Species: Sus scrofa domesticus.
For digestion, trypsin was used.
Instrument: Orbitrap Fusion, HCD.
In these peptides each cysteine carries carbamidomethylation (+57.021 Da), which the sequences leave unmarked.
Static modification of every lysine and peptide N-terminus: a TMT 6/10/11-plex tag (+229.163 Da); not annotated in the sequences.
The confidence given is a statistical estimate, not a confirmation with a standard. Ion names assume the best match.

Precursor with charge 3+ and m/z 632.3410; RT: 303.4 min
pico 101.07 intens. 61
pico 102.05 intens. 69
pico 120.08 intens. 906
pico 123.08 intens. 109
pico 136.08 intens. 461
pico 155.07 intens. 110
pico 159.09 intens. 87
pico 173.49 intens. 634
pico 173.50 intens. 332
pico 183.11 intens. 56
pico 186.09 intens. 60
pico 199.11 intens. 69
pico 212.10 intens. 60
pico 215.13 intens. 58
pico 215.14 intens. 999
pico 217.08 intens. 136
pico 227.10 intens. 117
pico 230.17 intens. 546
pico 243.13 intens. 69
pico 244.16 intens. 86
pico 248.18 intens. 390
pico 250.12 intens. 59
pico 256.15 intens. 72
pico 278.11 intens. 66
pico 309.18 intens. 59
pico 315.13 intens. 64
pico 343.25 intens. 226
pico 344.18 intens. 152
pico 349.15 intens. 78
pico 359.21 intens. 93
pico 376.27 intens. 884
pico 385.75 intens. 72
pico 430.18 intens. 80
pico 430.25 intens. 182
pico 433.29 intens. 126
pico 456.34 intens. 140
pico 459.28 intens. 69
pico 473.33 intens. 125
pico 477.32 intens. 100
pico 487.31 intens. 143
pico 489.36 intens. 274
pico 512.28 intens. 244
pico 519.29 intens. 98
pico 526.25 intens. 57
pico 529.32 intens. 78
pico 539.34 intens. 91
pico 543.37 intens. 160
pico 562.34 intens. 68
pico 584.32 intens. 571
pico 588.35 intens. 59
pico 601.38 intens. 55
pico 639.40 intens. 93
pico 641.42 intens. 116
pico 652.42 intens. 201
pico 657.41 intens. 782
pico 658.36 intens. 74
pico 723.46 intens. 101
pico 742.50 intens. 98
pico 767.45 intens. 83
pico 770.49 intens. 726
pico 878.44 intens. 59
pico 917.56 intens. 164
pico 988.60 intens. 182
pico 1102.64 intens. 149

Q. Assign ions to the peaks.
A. y(2) +PV = 215.14, b(1) +L = 343.25, b(2) +L = 456.34, b(3) +S = 543.37, b(4) +N = 657.41, b(5) +L = 770.49, b(6) +F = 917.56, b(7) +A = 988.60, b(8) +N = 1102.64, b(4)-18 = 639.40, a(5) = 742.50, internal AGAD = 315.13, internal ANY = 349.15, immonium F = 120.08, immonium Y = 136.08, whole tag = 230.17

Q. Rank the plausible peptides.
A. LLSNLFANYAGADTPV, 0.99

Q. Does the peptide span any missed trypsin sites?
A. There are none.

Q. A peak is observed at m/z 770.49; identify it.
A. The identity of the m/z 770.49 peak is b(5): the first 5 residues (LLSNL), charge 1+.